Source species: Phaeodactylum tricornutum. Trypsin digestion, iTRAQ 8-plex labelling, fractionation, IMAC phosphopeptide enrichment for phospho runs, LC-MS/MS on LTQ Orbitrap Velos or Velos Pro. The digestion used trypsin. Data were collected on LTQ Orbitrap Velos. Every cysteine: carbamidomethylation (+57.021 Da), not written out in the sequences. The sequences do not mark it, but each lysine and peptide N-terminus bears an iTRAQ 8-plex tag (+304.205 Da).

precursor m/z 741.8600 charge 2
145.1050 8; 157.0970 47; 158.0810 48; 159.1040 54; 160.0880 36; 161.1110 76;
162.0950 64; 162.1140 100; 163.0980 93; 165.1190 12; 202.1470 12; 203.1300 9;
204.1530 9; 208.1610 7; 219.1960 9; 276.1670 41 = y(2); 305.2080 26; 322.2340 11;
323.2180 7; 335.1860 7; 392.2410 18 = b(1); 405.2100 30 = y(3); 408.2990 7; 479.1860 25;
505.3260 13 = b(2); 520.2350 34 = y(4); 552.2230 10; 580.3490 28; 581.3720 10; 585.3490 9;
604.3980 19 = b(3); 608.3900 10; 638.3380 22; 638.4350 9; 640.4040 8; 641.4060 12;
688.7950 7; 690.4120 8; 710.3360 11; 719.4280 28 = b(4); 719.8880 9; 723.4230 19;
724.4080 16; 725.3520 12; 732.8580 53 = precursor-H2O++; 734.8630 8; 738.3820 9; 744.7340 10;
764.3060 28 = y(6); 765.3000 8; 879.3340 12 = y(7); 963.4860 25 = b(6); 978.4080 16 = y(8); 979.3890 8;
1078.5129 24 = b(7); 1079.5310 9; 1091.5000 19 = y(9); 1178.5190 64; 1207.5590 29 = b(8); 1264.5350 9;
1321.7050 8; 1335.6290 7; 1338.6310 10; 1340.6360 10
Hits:
* SLVDEDDETR [99%]
Modified residues: only the fixed ones
Calculated monoisotopic mass: 1481.7152 Da
Mass error: -6.6 ppm
Cleavages seen: 7 of 9
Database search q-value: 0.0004
Neutral mass: 1481.705 Da
Residues the ladder does not order: E5-D6, T9-R10